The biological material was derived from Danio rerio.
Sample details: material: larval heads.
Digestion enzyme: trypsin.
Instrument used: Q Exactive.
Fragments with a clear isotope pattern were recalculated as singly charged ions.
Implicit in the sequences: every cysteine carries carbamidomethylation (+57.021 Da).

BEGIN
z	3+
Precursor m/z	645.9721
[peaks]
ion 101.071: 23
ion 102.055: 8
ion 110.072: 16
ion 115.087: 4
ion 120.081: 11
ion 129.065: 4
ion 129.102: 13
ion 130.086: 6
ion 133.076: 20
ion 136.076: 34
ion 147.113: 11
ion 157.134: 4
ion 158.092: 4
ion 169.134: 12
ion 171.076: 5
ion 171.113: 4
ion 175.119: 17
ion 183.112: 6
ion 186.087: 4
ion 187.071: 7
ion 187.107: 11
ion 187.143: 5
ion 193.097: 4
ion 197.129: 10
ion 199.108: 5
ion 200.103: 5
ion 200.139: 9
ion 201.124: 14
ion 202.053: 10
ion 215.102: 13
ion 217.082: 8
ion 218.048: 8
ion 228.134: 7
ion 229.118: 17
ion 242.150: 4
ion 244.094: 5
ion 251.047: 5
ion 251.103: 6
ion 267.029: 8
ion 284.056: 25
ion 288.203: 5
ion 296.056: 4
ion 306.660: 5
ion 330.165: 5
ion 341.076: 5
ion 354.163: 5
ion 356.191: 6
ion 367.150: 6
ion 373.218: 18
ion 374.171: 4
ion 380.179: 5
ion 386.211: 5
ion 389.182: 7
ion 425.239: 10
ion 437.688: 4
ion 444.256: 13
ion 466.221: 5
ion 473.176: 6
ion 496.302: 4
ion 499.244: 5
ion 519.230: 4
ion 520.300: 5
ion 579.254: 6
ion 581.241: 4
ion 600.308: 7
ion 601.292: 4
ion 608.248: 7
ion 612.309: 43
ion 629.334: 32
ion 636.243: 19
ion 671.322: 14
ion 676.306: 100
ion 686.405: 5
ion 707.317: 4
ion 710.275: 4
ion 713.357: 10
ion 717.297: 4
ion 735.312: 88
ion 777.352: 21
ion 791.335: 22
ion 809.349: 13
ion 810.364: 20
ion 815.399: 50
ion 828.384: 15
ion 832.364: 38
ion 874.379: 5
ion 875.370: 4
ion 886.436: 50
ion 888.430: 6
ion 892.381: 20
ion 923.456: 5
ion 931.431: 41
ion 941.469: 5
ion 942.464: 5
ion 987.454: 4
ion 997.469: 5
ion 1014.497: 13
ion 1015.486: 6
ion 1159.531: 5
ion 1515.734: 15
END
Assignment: TM(+15.99)SHYVPVLDTPEM(+15.99)QR (very high)
PTMs: oxidation on M2 and oxidation on M14; Formula: C82H130N22O28S2; Calculated monoisotopic mass: 1934.8866 Da; Explained intensity: 48%; Cleavages seen: 10 of 15; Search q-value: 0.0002; Protein match: Nebulin isoform X1 (neb, A0AC58GGB3); Residues: 5847-5862; Protein's organism: Danio rerio; Residues whose order the peaks leave open: T1-H4, E13-Q15
Fragment assignments:
mz,ion
676.306,y5
735.312,b6
612.309,y5-CH4SO
931.431,b8
832.364,b7
136.076,imm Y
101.071,imm Q
777.352,y6
892.381,y7
636.243,b5
175.119,y1
110.072,imm H
828.384,y7-CH4SO
713.357,y6-CH4SO
425.239,PVLD internal
102.055,imm E
608.248,a5
389.182,y6 2+
579.254,y4
473.176,b4
380.179,y6-H2O 2+
942.464,y8-CH4SO isotope
874.379,y7-H2O
386.211,y3-CH4SO
330.165,LDT internal
941.469,y8-CH4SO
466.221,b8 2+
1159.531,b10
987.454,y8-H2O
601.292,y10 2+
437.688,y7-H2O 2+
717.297,b6-H2O
158.092,y1-NH3
707.317,a6